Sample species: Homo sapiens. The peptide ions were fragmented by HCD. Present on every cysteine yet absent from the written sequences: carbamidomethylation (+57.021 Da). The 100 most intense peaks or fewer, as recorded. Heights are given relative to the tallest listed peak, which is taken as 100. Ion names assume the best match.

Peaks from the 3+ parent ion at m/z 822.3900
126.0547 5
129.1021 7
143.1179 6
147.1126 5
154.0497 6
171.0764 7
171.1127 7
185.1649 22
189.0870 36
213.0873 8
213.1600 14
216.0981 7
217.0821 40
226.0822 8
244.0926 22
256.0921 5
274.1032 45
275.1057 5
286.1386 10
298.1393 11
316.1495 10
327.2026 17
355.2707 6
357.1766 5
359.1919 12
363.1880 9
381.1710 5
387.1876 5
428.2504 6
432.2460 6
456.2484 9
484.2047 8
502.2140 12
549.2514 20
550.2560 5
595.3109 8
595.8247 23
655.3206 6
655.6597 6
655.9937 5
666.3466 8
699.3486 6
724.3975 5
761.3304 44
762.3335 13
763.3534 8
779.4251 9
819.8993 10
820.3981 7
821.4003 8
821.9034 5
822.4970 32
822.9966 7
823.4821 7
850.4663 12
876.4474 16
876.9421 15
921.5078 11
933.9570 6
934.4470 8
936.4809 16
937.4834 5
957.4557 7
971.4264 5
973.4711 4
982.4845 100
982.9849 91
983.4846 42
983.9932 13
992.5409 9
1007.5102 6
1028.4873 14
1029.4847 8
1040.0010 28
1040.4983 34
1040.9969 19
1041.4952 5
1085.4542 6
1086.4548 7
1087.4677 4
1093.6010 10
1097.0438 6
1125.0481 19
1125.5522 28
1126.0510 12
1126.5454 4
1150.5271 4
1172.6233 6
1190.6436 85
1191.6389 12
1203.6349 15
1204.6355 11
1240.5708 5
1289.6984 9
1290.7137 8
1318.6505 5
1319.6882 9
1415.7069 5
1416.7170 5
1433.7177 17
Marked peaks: 129.10: y1-H2O, 143.12: int(GL-CO), 147.11: y1, 171.11: int(GL), 189.09: a2, 213.09: int(DP), 217.08: b2, 256.09: b3-H2O, 274.10: b3, 275.11: b3 iso1, 286.14: int(GLD), 359.19: a4, 363.19: y3, 381.17: y7++, 387.19: b4, 484.20: b5-H2O, 502.21: b5, 549.25: y5, 550.26: y5 iso1, 724.40: int(PDLLER), 761.33: y7, 762.33: y7 iso1, 763.35: y14++, 819.90: y15++, 820.40: y15++ iso1, 876.45: y16++, 876.94: y16++ iso1, 933.96: y17++, 957.46: y9, 973.47: y18-H2O++, 982.48: y18++, 982.98: y18++ iso1, 983.48: y18++ iso2, 983.99: y18++ iso3, 1028.49: y10, 1029.48: y10 iso1, 1040.00: y19++, 1040.50: y19++ iso1, 1041.00: y19++ iso2, 1041.50: y19++ iso3, 1125.05: y21++, 1125.55: y21++ iso1, 1126.05: y21++ iso2, 1126.55: y21++ iso3, 1240.57: y12
Rank 1: SEGLDPDLLERPDAPVPDGESEK - very likely
Modified residues: none; Elemental formula: C104H165N27O42; Calculated monoisotopic mass: 2464.1605 Da; Share of listed intensity explained: 58%; Backbone bonds with an ion: 15 of 22; From protein: WASH complex subunit 3 (WASHC3, Q9Y3C0); Species: Homo sapiens; Residues the ladder does not order: S1-E2, E10-R11, P12-D13, P15-V16, P17-D18, G19-E20, S21-E22